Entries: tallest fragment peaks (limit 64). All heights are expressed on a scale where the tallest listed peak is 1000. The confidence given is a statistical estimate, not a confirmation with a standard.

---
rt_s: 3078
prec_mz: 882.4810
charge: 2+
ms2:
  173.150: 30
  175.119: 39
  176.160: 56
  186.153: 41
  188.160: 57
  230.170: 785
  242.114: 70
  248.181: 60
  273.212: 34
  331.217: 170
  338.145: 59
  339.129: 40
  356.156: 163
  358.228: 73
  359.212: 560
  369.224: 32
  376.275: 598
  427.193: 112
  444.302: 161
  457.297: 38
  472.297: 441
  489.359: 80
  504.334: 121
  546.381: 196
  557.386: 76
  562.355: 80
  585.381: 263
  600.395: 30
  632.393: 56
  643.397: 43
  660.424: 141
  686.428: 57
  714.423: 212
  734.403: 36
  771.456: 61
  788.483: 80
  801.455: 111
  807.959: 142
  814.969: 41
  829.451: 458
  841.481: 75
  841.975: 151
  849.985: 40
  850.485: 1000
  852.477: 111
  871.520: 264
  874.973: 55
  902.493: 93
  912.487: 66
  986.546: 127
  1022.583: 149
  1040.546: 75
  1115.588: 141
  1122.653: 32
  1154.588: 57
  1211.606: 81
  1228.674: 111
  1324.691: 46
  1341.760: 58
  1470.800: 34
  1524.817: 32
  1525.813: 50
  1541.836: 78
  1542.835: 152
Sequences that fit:
* [TMT6plex]-EIIEDM[Oxidation]QNGIK[TMT6plex] [99%]
Modifications: a TMT 6/10/11-plex tag on the N-terminus, oxidation on M6 and a TMT 6/10/11-plex tag on K11
Calculated monoisotopic mass: 1762.9541 Da
Matched intensity: 73%
Bond coverage: 10 of 10
Protein: LP03547p (Srlp, Q9VG69)
Taxon: Drosophila melanogaster
Observed mass: 1762.947 Da
Residues whose order the peaks leave open: none
Identified fragments:
376.275 → y1
489.359 → y2
546.381 → y3
660.424 → y4
788.483 → y5
359.212 → b1
472.297 → b2
585.381 → b3
714.423 → b4
829.451 → b5
643.397 → y4-NH3
771.456 → y5-NH3
871.520 → y6-CH4SO
986.546 → y7-CH4SO
1115.588 → y8-CH4SO
1228.674 → y9-CH4SO
1341.760 → y10-CH4SO
912.487 → b6-CH4SO
1040.546 → b7-CH4SO
1154.588 → b8-CH4SO
1211.606 → b9-CH4SO
1324.691 → b10-CH4SO
331.217 → a1
444.302 → a2
557.386 → a3
686.428 → a4
801.455 → a5
850.485 → parent-CH4SO²⁺
230.170 → whole tag

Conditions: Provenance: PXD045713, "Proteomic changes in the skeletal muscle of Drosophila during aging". The biological material was derived from Drosophila melanogaster. The sample: run type: fraction series; strain: w1118; material: thorax (skeletal muscle), male; mixed conditions: age 1 week and 8 weeks; fraction: 13. Enzyme: trypsin. Measured on Orbitrap Fusion (HCD).